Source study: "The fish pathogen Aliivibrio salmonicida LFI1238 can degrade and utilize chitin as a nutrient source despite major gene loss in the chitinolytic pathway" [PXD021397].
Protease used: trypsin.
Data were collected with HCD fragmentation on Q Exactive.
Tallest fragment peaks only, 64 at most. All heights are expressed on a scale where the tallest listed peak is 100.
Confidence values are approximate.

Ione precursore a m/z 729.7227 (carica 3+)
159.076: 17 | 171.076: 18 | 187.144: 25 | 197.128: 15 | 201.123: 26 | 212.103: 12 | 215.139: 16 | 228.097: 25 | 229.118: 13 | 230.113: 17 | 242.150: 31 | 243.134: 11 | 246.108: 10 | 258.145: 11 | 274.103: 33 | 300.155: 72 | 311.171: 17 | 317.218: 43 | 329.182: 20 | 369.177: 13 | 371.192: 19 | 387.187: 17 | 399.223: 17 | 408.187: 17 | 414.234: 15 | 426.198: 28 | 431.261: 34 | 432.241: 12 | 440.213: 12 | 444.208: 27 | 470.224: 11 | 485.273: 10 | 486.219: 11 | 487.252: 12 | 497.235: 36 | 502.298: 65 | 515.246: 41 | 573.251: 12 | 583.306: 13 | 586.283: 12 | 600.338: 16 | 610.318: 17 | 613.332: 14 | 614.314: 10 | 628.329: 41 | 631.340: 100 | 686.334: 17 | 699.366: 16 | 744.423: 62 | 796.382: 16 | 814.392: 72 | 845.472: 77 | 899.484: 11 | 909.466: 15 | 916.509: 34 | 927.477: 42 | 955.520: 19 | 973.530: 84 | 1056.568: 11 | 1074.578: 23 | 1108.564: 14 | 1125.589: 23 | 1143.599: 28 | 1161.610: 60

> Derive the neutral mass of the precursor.
Computed: 2186.146 Da. Method: (m/z − 1.00728) × 3.

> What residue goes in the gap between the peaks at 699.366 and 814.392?
Subtraction gives 115.026, which matches the residue mass of aspartate (D) (115.027).

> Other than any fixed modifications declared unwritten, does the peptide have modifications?
No, there is none to report.

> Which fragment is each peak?
* 317.218 = y3 +GLK
* 431.261 = y4 +N
* 502.298 = y5 +A
* 631.340 = y6 +E
* 744.423 = y7 +L
* 845.472 = y8 +T
* 916.509 = y9 +A
* 973.530 = y10 +G
* 1074.578 = y11 +T
* 1161.610 = y12 +S
* 242.150 = b3 +AGL
* 329.182 = b4 +S
* 444.208 = b5 +D
* 515.246 = b6 +A
* 628.329 = b7 +I
* 699.366 = b8 +A
* 814.392 = b9 +D
* 927.477 = b10 +L
* 414.234 = y4-NH3
* 485.273 = y5-NH3
* 613.332 = y6-H2O
* 614.314 = y6-NH3
* 899.484 = y9-NH3
* 955.520 = y10-H2O
* 1056.568 = y11-H2O
* 1143.599 = y12-H2O
* 311.171 = b4-H2O
* 426.198 = b5-H2O
* 497.235 = b6-H2O
* 610.318 = b7-H2O
* 796.382 = b9-H2O
* 909.466 = b10-H2O
* 487.252 = a6
* 600.338 = a7
* 159.076 = int. TG
* 187.144 = int. TL-CO
* 197.128 = int. TL-H2O
* 201.123 = int. LS
* 212.103 = int. TGA-H2O
* 215.139 = int. TL
* 228.097 = int. STG-H2O
* 229.118 = int. DL
* 230.113 = int. TGA
* 243.134 = int. LE
* 246.108 = int. STG
* 258.145 = int. GLS
* 274.103 = int. SDA
* 300.155 = int. DAI
* 371.192 = int. DAIA
* 387.187 = int. LSDA
* 399.223 = int. ADLV

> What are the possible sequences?
AGLSDAIADLVSTGATLEANGLK [very strong]

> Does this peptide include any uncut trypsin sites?
None present.